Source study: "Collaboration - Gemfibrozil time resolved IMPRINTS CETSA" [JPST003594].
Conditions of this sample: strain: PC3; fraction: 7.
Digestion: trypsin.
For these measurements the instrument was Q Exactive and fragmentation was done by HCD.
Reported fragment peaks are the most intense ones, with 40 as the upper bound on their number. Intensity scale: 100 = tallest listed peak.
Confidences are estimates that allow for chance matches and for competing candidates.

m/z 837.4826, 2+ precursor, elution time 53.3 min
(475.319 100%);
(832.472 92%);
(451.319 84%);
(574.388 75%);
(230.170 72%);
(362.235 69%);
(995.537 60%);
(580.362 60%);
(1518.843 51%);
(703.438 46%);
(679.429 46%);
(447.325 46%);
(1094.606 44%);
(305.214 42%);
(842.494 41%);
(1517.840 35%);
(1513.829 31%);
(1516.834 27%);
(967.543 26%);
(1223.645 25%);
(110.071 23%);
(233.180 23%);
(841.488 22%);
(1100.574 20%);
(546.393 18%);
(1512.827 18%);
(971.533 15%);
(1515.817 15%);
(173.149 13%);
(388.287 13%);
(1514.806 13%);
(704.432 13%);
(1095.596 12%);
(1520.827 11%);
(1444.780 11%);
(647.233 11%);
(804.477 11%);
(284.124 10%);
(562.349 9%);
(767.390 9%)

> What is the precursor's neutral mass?
The expression (m/z − 1.00728) × 2 evaluates to 1672.951 Da.

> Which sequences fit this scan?
(+304.21)-GLVEEYVEK(+304.21)
Confidence: confident

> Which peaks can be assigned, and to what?
305.214	cleaved tag
362.235	b1
447.325	a2
451.319	y1
475.319	b2
546.393	a3
562.349	y2-H2O
574.388	b3
580.362	y2
679.429	y3
804.477	a5
832.472	b5
842.494	y4
967.543	a6
971.533	y5
995.537	b6
1094.606	b7
1100.574	y6
1223.645	b8

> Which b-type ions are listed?
b1, b2, b3, b5, b6, b7 and b8.

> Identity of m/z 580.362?
You are looking at y2 at m/z 580.362, which corresponds to the last 2 residues (EK), charge 1+.